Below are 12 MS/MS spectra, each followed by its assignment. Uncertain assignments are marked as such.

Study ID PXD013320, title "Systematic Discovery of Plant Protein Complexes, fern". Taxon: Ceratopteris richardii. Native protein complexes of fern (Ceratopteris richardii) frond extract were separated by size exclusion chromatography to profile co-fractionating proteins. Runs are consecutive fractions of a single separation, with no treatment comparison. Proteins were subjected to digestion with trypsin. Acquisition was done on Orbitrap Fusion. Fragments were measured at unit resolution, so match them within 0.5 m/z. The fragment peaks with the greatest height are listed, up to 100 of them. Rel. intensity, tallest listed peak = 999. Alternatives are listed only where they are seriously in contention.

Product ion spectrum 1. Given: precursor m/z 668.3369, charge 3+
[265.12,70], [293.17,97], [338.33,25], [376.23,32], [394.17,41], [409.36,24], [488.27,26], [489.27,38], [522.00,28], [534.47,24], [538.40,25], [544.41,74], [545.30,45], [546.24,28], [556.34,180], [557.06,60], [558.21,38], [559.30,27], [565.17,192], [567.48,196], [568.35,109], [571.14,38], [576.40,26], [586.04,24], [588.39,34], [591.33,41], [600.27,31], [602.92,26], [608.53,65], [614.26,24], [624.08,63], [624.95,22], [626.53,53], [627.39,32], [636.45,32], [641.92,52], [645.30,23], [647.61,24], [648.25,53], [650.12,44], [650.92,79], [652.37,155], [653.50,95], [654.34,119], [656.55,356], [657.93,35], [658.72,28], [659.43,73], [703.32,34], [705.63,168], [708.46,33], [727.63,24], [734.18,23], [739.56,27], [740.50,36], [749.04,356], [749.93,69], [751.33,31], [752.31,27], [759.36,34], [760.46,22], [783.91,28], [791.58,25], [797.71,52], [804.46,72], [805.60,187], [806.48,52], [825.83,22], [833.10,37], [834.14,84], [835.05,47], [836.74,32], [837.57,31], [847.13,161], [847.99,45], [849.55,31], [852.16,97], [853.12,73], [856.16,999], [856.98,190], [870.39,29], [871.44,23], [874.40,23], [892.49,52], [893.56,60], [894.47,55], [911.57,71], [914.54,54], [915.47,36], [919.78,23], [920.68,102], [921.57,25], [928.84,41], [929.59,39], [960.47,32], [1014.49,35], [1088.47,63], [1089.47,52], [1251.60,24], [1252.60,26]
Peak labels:
y2	338.33
y3	409.36
y4	538.40
y5	652.37
y6	751.33
b5	544.41
b6	645.30
b9	960.47
b10	1088.47
b11	1251.60
b10 iso1	1089.47
Possible sequences:
  LGPYITDTVQYVNEAYR via the M+1 peak (90%)
Calculated monoisotopic mass: 2000.9844 Da
Explained intensity: 7%
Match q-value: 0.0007
Residues the ladder does not order: L1-I5, D7-V9, Y16-R17

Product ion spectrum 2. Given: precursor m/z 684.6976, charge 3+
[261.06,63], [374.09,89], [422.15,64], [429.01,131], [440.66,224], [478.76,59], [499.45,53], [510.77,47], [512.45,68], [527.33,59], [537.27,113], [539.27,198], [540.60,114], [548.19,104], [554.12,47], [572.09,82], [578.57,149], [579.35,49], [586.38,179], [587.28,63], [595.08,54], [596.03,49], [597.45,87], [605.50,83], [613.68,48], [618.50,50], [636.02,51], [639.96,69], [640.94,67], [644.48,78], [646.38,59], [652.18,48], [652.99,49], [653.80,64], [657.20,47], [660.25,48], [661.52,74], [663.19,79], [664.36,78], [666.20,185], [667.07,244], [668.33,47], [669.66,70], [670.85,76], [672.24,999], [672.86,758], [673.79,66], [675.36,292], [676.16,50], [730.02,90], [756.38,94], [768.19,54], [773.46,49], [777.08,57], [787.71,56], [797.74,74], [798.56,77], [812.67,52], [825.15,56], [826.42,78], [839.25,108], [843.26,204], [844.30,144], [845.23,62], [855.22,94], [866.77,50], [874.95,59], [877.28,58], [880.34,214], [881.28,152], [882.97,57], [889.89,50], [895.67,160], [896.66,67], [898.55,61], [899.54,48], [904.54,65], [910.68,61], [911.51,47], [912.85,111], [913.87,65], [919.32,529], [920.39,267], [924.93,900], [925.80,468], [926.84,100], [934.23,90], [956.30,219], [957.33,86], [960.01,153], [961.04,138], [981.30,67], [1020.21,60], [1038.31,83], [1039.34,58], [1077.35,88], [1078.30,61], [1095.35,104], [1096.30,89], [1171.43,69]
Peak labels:
y2	261.06
y3	374.09
y4	537.27
y7	880.34
y7++	440.66
y8	981.30
y9	1038.31
y10	1095.35
y10++	548.19
y17++	934.23
b8	843.26
b9	956.30
b12	1171.43
b12++	586.38
b16++	839.25
y10-H2O++	539.27
y17-H2O++	924.93
y7 iso1	881.28
b9 iso1	957.33
y9 iso1	1039.34
y10 iso1	1096.30
Possible sequences:
  IASDITELIGGTPM[+15.9949]VYLNK via the M+1 peak (99%)
Calculated monoisotopic mass: 2050.0656 Da
Explained intensity: 28%
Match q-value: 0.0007
Residues the ladder does not order: I1-A2, S3-L8, P13-V15, N18-K19

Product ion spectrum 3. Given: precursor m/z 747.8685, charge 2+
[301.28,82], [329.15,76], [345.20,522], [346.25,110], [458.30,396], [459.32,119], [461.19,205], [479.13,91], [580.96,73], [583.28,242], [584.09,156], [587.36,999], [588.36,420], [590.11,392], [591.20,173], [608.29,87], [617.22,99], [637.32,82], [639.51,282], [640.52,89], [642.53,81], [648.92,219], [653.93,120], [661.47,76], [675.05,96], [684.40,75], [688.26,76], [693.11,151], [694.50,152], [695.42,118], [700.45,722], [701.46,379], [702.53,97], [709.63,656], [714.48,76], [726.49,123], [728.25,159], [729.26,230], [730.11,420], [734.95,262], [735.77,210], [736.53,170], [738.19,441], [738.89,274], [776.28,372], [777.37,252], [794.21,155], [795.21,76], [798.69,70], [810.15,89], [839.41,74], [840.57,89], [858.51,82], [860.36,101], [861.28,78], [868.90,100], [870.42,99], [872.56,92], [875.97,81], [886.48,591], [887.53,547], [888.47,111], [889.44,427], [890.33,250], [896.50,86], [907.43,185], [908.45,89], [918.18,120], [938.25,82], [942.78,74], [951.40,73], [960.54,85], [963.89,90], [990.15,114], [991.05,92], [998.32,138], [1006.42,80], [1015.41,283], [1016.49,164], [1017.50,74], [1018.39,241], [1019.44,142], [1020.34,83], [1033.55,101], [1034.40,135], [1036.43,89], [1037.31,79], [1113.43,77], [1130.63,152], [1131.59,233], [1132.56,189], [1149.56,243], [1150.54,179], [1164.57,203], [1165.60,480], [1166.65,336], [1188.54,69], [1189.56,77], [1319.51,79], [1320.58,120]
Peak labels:
y3	345.20
y4	458.30
y5	587.36
y6	700.45
y7	886.48
y8	1015.41
y9	1130.63
y10++	639.51
b4	479.13
b5	608.29
b6	794.21
b7	907.43
b8	1036.43
b9	1149.56
b11	1319.51
b4-H2O	461.19
b5-H2O	590.11
b6-H2O	776.28
b7-H2O	889.44
b8-H2O	1018.39
b10-H2O	1188.54
b10-NH3	1189.56
prec-H2O++	738.19
y4 iso1	459.32
y5 iso1	588.36
b5-H2O iso1	591.20
y6 iso1	701.46
b6 iso1	795.21
b7-H2O iso1	890.33
b7 iso1	908.45
y8 iso1	1016.49
b8-H2O iso1	1019.44
b9 iso1	1150.54
Possible sequences:
  ESFDEWIELGLR via the M+1 peak (99%)
Calculated monoisotopic mass: 1492.7198 Da
Explained intensity: 48%
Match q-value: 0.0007
Residues the ladder does not order: E1-S2, G10-L11

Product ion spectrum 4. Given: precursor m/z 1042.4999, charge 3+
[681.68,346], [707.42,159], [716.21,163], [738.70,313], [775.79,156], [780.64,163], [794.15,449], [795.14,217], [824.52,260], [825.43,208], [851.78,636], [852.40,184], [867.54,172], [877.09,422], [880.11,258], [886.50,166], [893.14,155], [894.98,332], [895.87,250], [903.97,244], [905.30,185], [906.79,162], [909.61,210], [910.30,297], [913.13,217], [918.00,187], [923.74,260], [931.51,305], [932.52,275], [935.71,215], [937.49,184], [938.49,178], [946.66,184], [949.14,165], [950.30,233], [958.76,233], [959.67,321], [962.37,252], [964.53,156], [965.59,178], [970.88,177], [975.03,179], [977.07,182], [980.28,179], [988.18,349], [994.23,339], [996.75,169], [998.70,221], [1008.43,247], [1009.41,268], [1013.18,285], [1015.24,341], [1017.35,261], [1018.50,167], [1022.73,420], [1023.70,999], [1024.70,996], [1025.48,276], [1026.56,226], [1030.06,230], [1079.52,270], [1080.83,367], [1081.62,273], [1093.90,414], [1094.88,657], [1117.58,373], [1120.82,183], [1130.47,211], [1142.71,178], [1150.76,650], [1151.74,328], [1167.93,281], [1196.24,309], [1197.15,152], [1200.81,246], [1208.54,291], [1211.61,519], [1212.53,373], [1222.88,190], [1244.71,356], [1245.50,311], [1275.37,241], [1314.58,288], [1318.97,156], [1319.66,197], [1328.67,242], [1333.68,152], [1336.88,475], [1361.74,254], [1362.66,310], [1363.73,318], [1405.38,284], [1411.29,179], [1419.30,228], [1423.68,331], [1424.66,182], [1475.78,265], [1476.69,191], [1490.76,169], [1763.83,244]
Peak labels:
y9	964.53
y10	1150.76
y12	1361.74
y12++	681.68
y13++	738.70
y15++	851.78
y16++	894.98
y18++	1023.70
y20++	1094.88
y22++	1200.81
b7	824.52
b8	937.49
b10	1079.52
b11	1208.54
b12	1336.88
b13	1423.68
b16	1763.83
b18++	988.18
y9-H2O	946.66
b6-H2O	707.42
y13 or b27++	1475.78
y10 iso1	1151.74
b13 iso1	1424.66
Possible sequences:
  YEGFVEVLAAQ[+0.9840]QSPENPNWFQGTADAVR via the M+1 peak (55%)
  YEGFVEVLAAQQSPENPNWFQGTADAVR via the M+2 peak (20%)
  YEGFVEVLAAQQ[+0.9840]SPENPNWFQGTADAVR via the M+1 peak (10%)

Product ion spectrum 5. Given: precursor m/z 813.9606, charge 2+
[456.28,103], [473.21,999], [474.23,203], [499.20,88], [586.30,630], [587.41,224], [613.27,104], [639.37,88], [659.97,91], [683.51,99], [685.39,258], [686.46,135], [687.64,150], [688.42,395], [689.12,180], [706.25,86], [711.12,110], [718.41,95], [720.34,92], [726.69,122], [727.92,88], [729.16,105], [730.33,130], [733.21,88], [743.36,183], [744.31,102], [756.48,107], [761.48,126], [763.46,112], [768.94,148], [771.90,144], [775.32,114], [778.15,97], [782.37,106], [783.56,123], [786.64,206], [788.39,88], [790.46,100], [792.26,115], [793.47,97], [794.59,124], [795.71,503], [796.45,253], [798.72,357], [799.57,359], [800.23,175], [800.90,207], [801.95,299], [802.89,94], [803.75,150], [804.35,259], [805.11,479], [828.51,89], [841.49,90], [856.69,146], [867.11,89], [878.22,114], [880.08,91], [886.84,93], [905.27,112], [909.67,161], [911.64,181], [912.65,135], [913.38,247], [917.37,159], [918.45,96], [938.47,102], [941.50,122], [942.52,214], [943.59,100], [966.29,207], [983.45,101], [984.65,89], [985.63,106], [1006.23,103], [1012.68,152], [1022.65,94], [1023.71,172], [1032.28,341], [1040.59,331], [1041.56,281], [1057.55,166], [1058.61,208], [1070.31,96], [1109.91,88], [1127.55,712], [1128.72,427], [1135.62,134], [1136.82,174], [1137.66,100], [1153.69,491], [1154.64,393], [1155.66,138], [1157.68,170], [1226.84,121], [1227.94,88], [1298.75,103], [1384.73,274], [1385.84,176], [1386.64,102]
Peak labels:
y4	473.21
y5	586.30
y6	685.39
y8	911.64
y9	1012.68
y10	1127.55
y11	1226.84
y13	1384.73
b5	499.20
b8	828.51
b9	941.50
b10	1040.59
b11	1153.69
b11-H2O	1135.62
y8++ or y4-NH3	456.28
prec-H2O++	804.35
y4 iso1	474.23
y5 iso1	587.41
y6 iso1	686.46
y8 iso1	912.65
y10 iso1	1128.72
b11 iso1	1154.64
y11 iso1	1227.94
y13 iso1	1385.84
Possible sequences:
  LQSAVDTLIVIPNDK via the M+1 peak (99%)
Calculated monoisotopic mass: 1624.9036 Da
Explained intensity: 37%
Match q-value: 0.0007
Residues the ladder does not order: L1-Q2, S3-A4, P12-K15

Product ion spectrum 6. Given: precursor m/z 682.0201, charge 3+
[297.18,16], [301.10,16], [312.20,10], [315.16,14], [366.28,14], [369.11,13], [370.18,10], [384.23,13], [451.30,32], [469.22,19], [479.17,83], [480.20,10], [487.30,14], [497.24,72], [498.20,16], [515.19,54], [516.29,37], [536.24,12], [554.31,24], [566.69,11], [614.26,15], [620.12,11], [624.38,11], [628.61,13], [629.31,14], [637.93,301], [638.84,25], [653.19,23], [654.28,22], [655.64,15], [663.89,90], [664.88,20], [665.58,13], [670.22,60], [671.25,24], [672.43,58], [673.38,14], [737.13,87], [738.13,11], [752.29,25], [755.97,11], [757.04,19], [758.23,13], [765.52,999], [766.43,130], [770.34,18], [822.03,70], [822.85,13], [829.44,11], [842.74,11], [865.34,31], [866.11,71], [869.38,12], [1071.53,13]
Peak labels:
y12++	637.93
y14++	737.13
y15++	765.52
y16++	822.03
y17++	865.34
b5	515.19
b5-H2O	497.24
b6-H2O	554.31
b7-H2O	653.19
b8-H2O	752.29
b5-H2O iso1	498.20
Possible sequences:
  EGQSIGVVPPGVDQN[+0.9840]GKPHK (85%)
  EGQSIGVVPPGVDQ[+0.9840]NGKPHK (5%)
Calculated monoisotopic mass: 2043.0385 Da
Explained intensity: 62%
Residues the ladder does not order: E1-Q3, P9-K20

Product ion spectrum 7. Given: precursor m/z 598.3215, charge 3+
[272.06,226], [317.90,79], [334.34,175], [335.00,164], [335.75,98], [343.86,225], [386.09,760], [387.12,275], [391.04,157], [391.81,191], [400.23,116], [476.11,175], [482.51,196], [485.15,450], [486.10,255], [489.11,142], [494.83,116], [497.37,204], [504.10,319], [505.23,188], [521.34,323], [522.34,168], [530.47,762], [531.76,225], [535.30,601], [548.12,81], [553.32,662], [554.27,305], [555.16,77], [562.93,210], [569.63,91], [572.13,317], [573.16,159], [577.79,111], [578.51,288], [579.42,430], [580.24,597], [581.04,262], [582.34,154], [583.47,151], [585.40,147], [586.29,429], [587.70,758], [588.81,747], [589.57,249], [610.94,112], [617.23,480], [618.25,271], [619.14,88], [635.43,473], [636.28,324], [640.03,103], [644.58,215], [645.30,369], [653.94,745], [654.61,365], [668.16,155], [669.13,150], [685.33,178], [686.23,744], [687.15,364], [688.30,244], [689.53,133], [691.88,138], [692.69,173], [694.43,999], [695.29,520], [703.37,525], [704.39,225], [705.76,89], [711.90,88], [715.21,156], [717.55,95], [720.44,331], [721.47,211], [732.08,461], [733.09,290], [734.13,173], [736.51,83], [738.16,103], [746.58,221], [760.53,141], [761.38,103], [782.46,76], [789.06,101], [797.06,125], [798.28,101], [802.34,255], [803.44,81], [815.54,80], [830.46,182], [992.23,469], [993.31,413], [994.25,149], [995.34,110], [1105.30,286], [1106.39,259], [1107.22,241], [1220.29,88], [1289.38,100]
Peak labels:
y2	272.06
y3	386.09
y4	485.15
y5	572.13
y6	686.23
y7++	400.23
y9++	530.47
y10++	587.70
b4	391.04
b5	504.10
b6	617.23
b10++	553.32
b12++	653.94
b13++	703.37
b14++	760.53
y7-NH3	782.46
b13-H2O++	694.43
y3 iso1	387.12
y5 iso1	573.16
y6 iso1	687.15
Possible sequences:
  LGYGLLDPYLNSVNPR via the M+2 peak (99%)
Calculated monoisotopic mass: 1789.9363 Da
Explained intensity: 34%
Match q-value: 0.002
Residues the ladder does not order: L1-G4, P8-Y9, P15-R16

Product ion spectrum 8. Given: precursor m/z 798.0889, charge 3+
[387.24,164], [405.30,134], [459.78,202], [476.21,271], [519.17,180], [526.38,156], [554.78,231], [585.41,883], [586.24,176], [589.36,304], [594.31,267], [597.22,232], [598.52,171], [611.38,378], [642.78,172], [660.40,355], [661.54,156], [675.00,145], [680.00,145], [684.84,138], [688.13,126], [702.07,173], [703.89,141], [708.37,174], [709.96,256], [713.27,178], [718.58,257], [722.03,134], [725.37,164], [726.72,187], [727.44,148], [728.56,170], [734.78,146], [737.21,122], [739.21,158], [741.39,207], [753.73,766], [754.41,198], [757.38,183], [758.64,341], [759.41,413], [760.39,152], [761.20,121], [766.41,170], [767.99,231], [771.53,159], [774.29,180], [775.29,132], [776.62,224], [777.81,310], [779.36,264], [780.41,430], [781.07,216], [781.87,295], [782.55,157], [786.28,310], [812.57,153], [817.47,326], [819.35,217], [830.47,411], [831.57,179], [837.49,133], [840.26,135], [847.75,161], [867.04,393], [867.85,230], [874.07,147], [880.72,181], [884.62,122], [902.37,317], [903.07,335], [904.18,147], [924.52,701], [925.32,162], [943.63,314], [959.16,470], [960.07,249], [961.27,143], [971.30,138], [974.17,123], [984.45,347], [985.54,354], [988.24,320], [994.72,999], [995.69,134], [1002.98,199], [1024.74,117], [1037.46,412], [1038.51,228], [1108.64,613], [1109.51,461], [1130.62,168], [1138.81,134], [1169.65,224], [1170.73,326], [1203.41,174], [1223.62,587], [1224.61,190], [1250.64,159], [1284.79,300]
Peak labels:
y3	405.30
y4	476.21
y5	589.36
y6	660.40
y7	759.41
y8	830.47
y9	943.63
y11	1169.65
y11++	585.41
y12	1284.79
y12++	642.78
b6	597.22
b9	924.52
b10	1037.46
b11	1108.64
b11++	554.78
b12	1223.62
b14++	725.37
b16++	817.47
b17++	867.04
b18++	902.37
b19++	959.16
b20++	994.72
y3-H2O	387.24
y7-H2O	741.39
b20-H2O++	985.54
y6 iso1	661.54
y7 iso1	760.39
y8 iso1	831.57
b9 iso1	925.32
b10 iso1	1038.51
b11 iso1	1109.51
b12 iso1	1224.61
Possible sequences:
  N[+0.9840]GPVLDDVLLADPEIAVAIAEEK (90%)
Calculated monoisotopic mass: 2391.2421 Da
Explained intensity: 46%
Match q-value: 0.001
Residues the ladder does not order: N1-D6, D7-L9, P13-E14, E21-K23

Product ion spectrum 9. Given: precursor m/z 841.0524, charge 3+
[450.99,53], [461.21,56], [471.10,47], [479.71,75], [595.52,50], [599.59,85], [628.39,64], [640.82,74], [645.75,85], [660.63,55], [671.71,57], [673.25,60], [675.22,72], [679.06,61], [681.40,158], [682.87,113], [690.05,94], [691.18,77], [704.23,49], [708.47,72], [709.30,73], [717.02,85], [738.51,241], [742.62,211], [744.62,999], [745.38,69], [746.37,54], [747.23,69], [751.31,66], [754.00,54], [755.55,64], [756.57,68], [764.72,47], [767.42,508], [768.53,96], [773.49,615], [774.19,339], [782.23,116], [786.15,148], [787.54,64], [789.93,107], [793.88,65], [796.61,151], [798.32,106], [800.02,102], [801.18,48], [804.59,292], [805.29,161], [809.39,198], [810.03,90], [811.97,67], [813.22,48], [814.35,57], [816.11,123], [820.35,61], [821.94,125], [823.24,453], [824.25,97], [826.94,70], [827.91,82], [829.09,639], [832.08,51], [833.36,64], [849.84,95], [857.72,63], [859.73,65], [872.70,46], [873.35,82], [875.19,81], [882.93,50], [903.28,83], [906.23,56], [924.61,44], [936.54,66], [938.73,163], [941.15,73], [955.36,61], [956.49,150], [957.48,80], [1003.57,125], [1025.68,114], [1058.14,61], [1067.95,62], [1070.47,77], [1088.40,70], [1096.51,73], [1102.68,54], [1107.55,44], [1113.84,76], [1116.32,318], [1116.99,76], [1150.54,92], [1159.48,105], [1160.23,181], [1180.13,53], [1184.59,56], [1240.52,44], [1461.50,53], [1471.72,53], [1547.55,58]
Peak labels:
y10	956.49
y13++	681.40
y16++	809.39
y18++	938.73
y21++	1116.32
y21+++	744.62
y22+++	773.49
b7	774.19
b8	903.28
b10	1088.40
b11	1159.48
b19++	1025.68
y22-H2O++	1150.54
y14++ or b13-H2O++	717.02
y10 iso1	957.48
Possible sequences:
  SDSPEEEEGQAYKNPTTGEIGGPK via the M+1 peak (98%)
Calculated monoisotopic mass: 2519.1300 Da
Explained intensity: 30%
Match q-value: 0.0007
Residues the ladder does not order: S1-D2, P4-E6, G9-Q10, Y12-N14, P15-E19, I20-K24

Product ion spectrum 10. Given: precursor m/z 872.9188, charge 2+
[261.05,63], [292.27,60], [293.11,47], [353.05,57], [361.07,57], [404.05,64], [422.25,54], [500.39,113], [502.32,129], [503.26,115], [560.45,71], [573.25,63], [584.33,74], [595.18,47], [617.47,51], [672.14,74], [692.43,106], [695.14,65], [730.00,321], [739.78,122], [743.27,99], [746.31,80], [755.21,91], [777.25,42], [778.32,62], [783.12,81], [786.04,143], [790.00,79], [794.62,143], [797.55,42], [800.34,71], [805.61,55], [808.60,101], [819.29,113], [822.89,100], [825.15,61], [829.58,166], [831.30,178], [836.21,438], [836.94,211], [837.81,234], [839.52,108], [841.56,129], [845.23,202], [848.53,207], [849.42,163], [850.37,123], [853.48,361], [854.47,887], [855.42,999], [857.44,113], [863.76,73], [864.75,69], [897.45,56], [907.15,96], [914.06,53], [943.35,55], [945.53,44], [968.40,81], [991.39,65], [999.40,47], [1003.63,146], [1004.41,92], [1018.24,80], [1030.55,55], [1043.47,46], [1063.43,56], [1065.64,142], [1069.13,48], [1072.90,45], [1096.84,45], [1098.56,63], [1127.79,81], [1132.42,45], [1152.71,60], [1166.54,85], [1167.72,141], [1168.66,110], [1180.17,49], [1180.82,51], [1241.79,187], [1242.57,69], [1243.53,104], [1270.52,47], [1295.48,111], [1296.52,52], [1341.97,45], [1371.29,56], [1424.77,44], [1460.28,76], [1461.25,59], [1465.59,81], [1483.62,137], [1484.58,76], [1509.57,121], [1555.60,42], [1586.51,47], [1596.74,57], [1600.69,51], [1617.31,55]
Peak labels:
y4	502.32
y5	617.47
y6	746.31
y8	1003.63
y9	1166.54
y10	1295.48
y11++	730.00
b10	1241.79
b13	1596.74
y7-H2O	857.44
b5-NH3	560.45
a9	1098.56
y10 iso1	1296.52
Possible sequences:
  GVQYEYKEEDLQNK via the M+2 peak (90%)
Calculated monoisotopic mass: 1741.8159 Da
Explained intensity: 13%
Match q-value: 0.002
Residues the ladder does not order: G1-Q3, K7-E8, L11-N13

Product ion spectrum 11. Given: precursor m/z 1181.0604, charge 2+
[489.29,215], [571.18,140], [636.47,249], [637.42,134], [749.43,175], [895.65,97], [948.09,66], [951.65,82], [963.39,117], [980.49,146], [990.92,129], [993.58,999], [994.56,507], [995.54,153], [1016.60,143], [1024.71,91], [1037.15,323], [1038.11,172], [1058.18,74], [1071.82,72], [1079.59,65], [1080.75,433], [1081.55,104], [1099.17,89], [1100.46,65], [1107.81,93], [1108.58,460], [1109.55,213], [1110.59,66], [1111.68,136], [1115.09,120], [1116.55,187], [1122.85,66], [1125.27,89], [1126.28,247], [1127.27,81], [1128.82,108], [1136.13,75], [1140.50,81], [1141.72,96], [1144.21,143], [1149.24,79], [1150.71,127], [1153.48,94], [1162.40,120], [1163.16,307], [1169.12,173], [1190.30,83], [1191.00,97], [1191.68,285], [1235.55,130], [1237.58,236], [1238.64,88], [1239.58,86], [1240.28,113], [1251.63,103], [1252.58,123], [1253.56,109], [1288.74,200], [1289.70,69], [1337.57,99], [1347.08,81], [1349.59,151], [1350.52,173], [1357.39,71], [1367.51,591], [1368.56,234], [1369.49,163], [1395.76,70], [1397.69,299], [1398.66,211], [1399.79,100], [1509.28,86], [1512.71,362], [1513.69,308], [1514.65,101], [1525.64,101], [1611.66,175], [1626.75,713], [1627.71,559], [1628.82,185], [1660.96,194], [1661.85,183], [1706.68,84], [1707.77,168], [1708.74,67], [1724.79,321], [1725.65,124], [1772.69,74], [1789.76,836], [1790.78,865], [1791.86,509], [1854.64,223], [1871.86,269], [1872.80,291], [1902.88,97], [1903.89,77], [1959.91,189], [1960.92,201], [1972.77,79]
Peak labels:
y4	489.29
y5	636.47
y6	749.43
y8	993.58
y9	1108.58
y10	1237.58
y11	1397.69
y12	1512.71
y13	1626.75
y14	1789.76
y14++	895.65
y15	1902.88
y16	1959.91
y16++	980.49
y17++	1037.15
y18++	1080.75
b6	571.18
b9	963.39
b11	1252.58
b12	1367.51
b14	1611.66
b15	1724.79
b16	1871.86
b17	1972.77
y14-NH3	1772.69
y19-H2O++	1136.13
b11-NH3	1235.55
b12-H2O	1349.59
b12-NH3	1350.52
b15-H2O	1706.68
b15-NH3	1707.77
y5 iso1	637.42
y8 iso1	994.56
y9 iso1	1109.55
y10 iso1	1238.64
b11 iso1	1253.56
b12 iso1	1368.56
y11 iso1	1398.66
y12 iso1	1513.69
y13 iso1	1627.71
b15-NH3 iso1	1708.74
b15 iso1	1725.65
y14 iso1	1790.78
b16 iso1	1872.80
y15 iso1	1903.89
y16 iso1	1960.92
Possible sequences:
  AESLGIYNDC[+57.0215]EDPFLFTLQK via the M+1 peak (99%)
Calculated monoisotopic mass: 2359.1042 Da
Explained intensity: 64%
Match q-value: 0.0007
Residues the ladder does not order: A1-E2, P13-F14, L18-K20

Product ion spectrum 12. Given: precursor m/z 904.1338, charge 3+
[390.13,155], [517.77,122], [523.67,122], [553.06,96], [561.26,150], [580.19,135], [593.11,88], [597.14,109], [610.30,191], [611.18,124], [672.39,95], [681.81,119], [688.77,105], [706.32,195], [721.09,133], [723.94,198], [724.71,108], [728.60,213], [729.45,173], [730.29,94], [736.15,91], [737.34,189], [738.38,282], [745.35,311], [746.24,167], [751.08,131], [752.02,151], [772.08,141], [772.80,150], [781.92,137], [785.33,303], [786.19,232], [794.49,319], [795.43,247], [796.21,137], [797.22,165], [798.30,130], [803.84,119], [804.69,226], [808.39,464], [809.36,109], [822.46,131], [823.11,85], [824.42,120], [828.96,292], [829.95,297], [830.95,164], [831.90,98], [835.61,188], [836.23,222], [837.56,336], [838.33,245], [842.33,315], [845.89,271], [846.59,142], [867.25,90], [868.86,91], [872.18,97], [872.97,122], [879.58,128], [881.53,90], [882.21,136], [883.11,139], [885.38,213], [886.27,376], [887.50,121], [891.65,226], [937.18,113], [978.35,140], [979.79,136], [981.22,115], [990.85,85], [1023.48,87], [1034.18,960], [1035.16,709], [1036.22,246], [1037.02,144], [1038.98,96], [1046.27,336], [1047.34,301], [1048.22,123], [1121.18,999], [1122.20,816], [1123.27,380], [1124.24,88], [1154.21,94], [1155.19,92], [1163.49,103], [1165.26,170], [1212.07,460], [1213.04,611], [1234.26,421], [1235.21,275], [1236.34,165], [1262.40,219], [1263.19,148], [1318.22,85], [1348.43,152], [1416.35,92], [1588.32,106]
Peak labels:
y7	751.08
y9	937.18
y10	1034.18
y11	1121.18
y12	1234.26
y14++	723.94
y15++	772.08
y22++	1163.49
y23++	1212.07
y23+++	808.39
y24+++	842.33
b8	882.21
b11	1165.26
b15++	794.49
b16++	837.56
b17++	886.27
b7-H2O	736.15
b15-H2O++	785.33
b12 or y24++	1262.40
y10 iso1	1035.16
y11 iso1	1122.20
y12 iso1	1235.21
Possible sequences:
  IATPANWKPGEPVLISPSVSDEDASK via the M+2 peak (99%)
Calculated monoisotopic mass: 2707.3705 Da
Explained intensity: 39%
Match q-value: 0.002
Residues the ladder does not order: I1-A2, A5-K8, P9-E11, V13-L14, S18-V19, S20-K26